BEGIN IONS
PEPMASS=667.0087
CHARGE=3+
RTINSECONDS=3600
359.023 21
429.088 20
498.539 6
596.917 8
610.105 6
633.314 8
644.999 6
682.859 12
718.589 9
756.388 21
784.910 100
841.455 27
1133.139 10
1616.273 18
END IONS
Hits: {"ESTLGFVDLLRDDYVEK": "very likely, 90%"}
Calculated mass: 1997.9946 Da
Mass error: +4.8 ppm
Bonds covered: 5 of 16
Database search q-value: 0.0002
Protein match: Ribulose bisphosphate carboxylase large chain (rbcL, O03042)
Location: 340-356
Species: Arabidopsis thaliana
Observed mass: 1998.004 Da
Order not shown by the fragments: E1-T3, D8-K17
Ions assigned: y10^2 (633.314), y11^2 (682.859), y12^2 (756.388), y13^2 (784.910), y14^2 (841.455)

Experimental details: Taxonomy: Arabidopsis thaliana. Recorded for this sample: strain: Col-0; time: 2.5 weeks growth; medium: soil, 16 hour photoperiod. Protein digestion was performed with trypsin. Instrument: Q Exactive.